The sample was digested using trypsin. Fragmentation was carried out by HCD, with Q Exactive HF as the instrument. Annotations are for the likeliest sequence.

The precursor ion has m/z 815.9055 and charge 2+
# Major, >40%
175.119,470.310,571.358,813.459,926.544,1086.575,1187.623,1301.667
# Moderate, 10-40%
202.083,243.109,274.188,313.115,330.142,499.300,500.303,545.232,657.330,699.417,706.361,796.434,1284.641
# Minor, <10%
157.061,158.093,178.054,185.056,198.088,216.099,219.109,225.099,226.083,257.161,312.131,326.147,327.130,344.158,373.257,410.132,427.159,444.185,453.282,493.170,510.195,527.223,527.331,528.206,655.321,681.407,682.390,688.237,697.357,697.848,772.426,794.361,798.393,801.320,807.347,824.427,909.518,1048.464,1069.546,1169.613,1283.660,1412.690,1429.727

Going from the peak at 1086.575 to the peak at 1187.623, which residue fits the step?
gap=101.048; residue=threonine (T); residue mass=101.048

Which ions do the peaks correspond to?
175.119 is y1 +R; 274.188 is y2 +V; 373.257 is y3 +V; 470.310 is y4 +P; 571.358 is y5 +T; 699.417 is y6 +Q; 813.459 is y7 +N; 926.544 is y8 +I; 1086.575 is y9 +C(+57.02); 1187.623 is y10 +T; 1301.667 is y11 +N; 1429.727 is y12 +Q; 202.083 is b2 +SN; 330.142 is b3 +Q; 444.185 is b4 +N; 545.232 is b5 +T; 158.093 is y1-NH3; 257.161 is y2-NH3; 453.282 is y4-NH3; 681.407 is y6-H2O; 682.390 is y6-NH3; 796.434 is y7-NH3; 909.518 is y8-NH3; 1069.546 is y9-NH3; 1169.613 is y10-H2O; 1283.660 is y11-H2O; 1284.641 is y11-NH3; 1412.690 is y12-NH3; 706.361 is y12-H2O++; 185.056 is b2-NH3; 312.131 is b3-H2O; 313.115 is b3-NH3; 427.159 is b4-NH3; 527.223 is b5-H2O; 528.206 is b5-NH3; 688.237 is b6-NH3; 801.320 is b7-NH3; 198.088 is int NT-H2O; 216.099 is int NT; 243.109 is int NQ; 326.147 is int QNT-H2O; 344.158 is int QNT

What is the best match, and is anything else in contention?
SNQNTC(+57.02)INQTPVVR (high)

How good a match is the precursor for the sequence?
By calculation the m/z is 815.9019, which means an error of +4.4 ppm.

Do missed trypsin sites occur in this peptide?
No missed sites.

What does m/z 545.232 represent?
The signal at m/z 545.232 corresponds to b5, namely the first 5 residues (SNQNT), charge 1+.

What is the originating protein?
DNA-directed RNA polymerase subunit beta (rpoB, A0A0S4KTQ2), residues 767 to 780.